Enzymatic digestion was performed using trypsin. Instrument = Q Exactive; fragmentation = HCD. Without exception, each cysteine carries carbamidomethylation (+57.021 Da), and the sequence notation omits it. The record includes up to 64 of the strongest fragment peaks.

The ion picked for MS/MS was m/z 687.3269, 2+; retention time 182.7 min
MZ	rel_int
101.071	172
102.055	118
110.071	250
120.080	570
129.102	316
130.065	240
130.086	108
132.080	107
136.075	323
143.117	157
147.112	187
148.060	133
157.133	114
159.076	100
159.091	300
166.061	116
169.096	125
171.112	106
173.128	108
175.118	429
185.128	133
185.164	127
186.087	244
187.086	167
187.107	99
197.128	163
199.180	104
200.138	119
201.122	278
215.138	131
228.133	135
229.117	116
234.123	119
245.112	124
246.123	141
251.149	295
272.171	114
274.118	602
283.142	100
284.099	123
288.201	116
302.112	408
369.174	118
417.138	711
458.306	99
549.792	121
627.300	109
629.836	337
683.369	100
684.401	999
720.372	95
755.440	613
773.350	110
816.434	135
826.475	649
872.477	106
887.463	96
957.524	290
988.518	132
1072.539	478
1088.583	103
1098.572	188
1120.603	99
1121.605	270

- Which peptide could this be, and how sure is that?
    DWDMAAPEAVLR	0.99

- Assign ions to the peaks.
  {"175.118": "y1", "288.201": "y2", "458.306": "y4", "684.401": "y6", "755.440": "y7", "826.475": "y8", "1072.539": "y10", "302.112": "b2", "417.138": "b3", "284.099": "b2-H2O", "274.118": "a2", "143.117": "int. AV-CO", "169.096": "int. AP", "171.112": "int. AV", "369.174": "int. AAPE", "102.055": "imm E", "159.091": "imm W"}

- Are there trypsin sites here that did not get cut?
  No missed cleavages.

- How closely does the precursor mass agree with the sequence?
  Calculated m/z 687.3295 implies an error of -3.8 ppm.

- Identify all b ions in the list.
  b2 and b3.

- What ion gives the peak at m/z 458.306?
  At m/z 458.306 the ion is y4, which denotes the last 4 residues (AVLR), charge 1+.